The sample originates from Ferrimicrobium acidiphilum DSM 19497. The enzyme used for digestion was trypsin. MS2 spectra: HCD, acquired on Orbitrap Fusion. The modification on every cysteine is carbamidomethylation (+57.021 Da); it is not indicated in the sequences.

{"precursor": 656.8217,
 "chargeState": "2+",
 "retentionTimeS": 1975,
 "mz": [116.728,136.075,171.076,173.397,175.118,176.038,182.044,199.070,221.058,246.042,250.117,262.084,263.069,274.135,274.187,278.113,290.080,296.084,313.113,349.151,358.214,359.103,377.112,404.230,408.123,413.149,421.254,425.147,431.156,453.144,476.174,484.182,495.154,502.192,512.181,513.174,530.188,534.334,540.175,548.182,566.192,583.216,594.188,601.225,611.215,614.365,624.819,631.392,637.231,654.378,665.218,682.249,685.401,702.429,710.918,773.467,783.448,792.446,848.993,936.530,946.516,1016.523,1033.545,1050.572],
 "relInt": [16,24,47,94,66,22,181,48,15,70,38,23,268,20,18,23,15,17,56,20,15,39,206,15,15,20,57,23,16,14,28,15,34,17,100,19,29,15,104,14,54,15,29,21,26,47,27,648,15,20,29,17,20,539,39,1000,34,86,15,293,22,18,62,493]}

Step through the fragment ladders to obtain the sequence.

A precursor at m/z 656.8217 with charge 2+ means a neutral mass of 1311.629 Da.

Here is the y series, read from the C-terminus and starting from water plus a proton (19.018):
y1 175.118: +156.100 = R
y2 274.187: +99.069 = V
y3 421.254: +147.067 = F
y4 534.334: +113.080 = L/I
y5 631.392: +97.058 = P
y6 702.429: +71.037 = A
y7 773.467: +71.038 = A
y8 936.530: +163.063 = Y
y9 1050.572: +114.042 = N
The whole peptide (MH+) lies 262.06 above the last y ion, matching possibly D + M(+15.99), or M + M (order not shown)

b series, read from the N-terminus, starting from a proton (1.007):
b2 263.069: +262.062 = possibly D + M(+15.99), or M + M (order not shown)
b3 377.112: +114.043 = N
b4 540.175: +163.063 = Y
b5 611.215: +71.040 = A
b6 682.249: +71.034 = A

Combined: [262.062 Da]NYAAPLFVR. These steps give only the mass of each gap. L is written for L/I.

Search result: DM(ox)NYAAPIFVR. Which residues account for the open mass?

The gap of 262.062 is DM(ox), calculated 262.062.
Calculated mass 1311.628 Da; observed 1311.629 Da.

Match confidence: very strong
Assignments: 136.075 [Imm-Y]; 175.118 [y1]; 199.070 [b2-CH4SO]; 250.117 [internal NY-CO]; 262.084 [internal M(ox)N]; 263.069 [b2]; 274.187 [y2]; 278.113 [internal NY]; 313.113 [b3-CH4SO]; 349.151 [internal NYA]; 358.214 [internal PIF]; 359.103 [b3-H2O]; 377.112 [b3]; 404.230 [y3-NH3]; 421.254 [y3]; 425.147 [internal M(ox)NY]; 476.174 [b4-CH4SO]; 512.181 [a4]; 534.334 [y4]; 540.175 [b4]; 583.216 [a5]; 594.188 [b5-NH3]; 611.215 [b5]; 614.365 [y5-NH3]; 624.819 [precursor-CH4SO++]; 631.392 [y5]; 665.218 [b6-NH3]; 682.249 [b6]; 685.401 [y6-NH3]; 702.429 [y6]; 773.467 [y7]; 936.530 [y8]; 1033.545 [y9-NH3]; 1050.572 [y9]